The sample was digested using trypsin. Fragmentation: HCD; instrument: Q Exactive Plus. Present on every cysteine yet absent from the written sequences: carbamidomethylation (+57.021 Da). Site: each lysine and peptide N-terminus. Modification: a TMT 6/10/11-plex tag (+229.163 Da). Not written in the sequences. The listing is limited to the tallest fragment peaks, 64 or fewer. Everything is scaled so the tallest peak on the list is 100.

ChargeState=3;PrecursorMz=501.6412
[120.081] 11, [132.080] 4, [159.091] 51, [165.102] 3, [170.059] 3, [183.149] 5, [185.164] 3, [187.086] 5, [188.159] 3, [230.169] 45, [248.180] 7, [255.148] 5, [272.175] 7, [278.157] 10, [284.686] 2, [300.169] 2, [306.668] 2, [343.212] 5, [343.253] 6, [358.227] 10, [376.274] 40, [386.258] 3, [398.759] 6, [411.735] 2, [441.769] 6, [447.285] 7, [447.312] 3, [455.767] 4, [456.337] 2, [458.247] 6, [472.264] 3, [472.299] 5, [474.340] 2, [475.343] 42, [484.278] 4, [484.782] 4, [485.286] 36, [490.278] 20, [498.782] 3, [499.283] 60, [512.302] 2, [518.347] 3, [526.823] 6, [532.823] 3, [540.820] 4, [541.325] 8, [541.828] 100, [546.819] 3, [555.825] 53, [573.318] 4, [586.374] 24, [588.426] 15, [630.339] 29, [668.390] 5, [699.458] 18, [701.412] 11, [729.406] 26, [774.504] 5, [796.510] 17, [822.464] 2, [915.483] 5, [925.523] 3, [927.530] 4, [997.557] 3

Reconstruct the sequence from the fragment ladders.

Precursor m/z = 501.6412, charge = 3+, neutral mass = 1501.902 Da.

y fragments, read from the C-terminus, starting with one water and one proton (19.018):
y1 376.274: +357.256 = K(+229.16)
y2 475.343: +99.069 = V
y3 588.426: +113.083 = L/I
y4 774.504: +186.078 = W
From the last y ion up to MH+: 728.41 = an unresolved gap

The b series is read from the N-terminus and starts from a proton (1.007):
b1 358.227: +357.220 = Q with the terminal +229.16
b3 573.318: +215.091 = a gap that may be N + T, or Q + S (this step gives no order)
b4 630.339: +57.021 = G
b5 729.406: +99.067 = V
b6 915.483: +186.077 = W
Gap from the last b ion to MH+ - H2O: 569.42 = an unresolved gap

That gives Q[215.091]GVWLVK; these steps do not settle the rest. Any L could be I.

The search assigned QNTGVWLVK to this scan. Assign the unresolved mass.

Gap 215.091 -> NT (215.091)
Calculated mass 1501.902 Da; observed 1501.902 Da.

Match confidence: 99%
Marked peaks:
  376.274 y1
  475.343 y2
  588.426 y3
  774.504 y4
  358.227 b1
  573.318 b3
  630.339 b4
  729.406 b5
  915.483 b6
  701.412 a5
  159.091 imm. W
  230.169 intact tag